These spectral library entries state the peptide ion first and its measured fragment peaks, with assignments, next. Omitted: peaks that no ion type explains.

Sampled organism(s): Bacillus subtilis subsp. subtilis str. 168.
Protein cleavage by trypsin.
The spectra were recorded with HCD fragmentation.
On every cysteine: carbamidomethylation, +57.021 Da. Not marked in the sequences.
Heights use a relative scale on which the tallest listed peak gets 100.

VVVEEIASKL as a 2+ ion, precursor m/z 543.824
102.055=8.9% immonium E
171.148=100.0% a2
199.143=52.8% b2
201.122=19.8% internal-VE-CO
216.133=20.9% internal-SK
229.117=23.4% internal-VE
259.091=9.9% internal-EE
260.195=23.9% y2
287.169=5.6% internal-ASK
347.228=17.4% y3
358.159=24.2% internal-VEE
372.174=6.5% internal-EEI
418.264=19.8% y4
531.347=11.0% y5
660.391=14.6% y6
789.428=16.2% y7
888.499=32.2% y8
Probability: 0.99

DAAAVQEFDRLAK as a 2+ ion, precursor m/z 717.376
101.071=11.0% immonium Q
102.055=15.4% immonium E
120.080=33.1% immonium F
129.102=100.0% y1-H2O
130.085=9.9% y1-NH3
147.112=11.0% y1
159.075=22.8% a2
187.070=38.2% b2
201.122=21.9% y2-NH3
214.118=9.2% internal-AAA
218.149=11.3% y2
258.107=60.7% b3
329.144=35.2% b4
487.331=11.8% y4
749.425=9.8% y6
878.464=17.1% y7
989.505=13.5% y8-NH3
1006.527=32.9% y8
1105.594=20.5% y9
1176.623=8.9% y10
Probability: 0.99

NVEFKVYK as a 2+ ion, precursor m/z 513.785
102.055=11.8% immonium E
120.080=13.5% immonium F
129.102=100.0% y1-H2O
130.086=15.7% y1-NH3
136.075=23.0% immonium Y
147.112=17.5% y1
186.123=90.0% a2
214.117=15.9% b2
310.175=16.3% y2
405.211=6.0% internal-EFK
409.243=11.8% y3
504.280=19.2% internal-VEFK
537.339=7.1% y4
684.408=11.2% y5
795.438=8.6% y6-H2O
813.449=28.5% y6
Probability: 0.99